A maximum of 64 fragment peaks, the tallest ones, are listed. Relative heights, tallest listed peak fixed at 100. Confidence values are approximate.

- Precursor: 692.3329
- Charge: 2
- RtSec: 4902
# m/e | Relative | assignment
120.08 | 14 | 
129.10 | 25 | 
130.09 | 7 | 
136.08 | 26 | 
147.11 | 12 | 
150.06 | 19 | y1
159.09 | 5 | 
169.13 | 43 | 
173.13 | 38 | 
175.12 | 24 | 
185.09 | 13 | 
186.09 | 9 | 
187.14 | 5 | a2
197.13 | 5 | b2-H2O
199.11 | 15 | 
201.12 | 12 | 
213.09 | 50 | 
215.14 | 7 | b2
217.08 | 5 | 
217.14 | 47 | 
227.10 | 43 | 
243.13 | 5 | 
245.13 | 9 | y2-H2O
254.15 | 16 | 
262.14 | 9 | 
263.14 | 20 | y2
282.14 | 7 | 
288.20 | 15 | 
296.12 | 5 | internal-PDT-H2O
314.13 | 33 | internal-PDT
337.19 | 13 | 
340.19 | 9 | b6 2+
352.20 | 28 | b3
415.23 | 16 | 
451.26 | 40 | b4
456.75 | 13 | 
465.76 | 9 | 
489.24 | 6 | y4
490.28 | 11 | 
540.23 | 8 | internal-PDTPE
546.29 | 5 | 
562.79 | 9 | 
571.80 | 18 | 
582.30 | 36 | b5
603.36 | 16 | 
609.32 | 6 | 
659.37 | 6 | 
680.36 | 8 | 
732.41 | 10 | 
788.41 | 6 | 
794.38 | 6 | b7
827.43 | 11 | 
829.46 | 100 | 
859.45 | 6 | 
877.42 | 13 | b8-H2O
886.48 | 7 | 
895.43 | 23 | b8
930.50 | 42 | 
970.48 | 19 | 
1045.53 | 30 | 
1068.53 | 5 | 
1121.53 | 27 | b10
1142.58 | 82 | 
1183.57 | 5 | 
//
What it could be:
* TIHVMPDTPEIM [99%]
Modified residues: none
Formula: C60H98N14O19S2
Calculated monoisotopic mass: 1382.6574 Da
Matched intensity: 25%
Bond coverage: 9 of 11
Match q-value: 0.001
Measured neutral mass: 1382.651 Da
Stretches of unproven order: T1-I2, P9-E10

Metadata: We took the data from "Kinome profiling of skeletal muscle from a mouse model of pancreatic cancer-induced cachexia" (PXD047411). The origin of the sample is Mus musculus. The sample: strain: C57BL/6J; material: quadriceps muscle; extract: multiplexed kinase inhibitor bead enrichment. Digestion: trypsin. The measurements used Q Exactive HF as the mass spectrometer and HCD for fragmentation.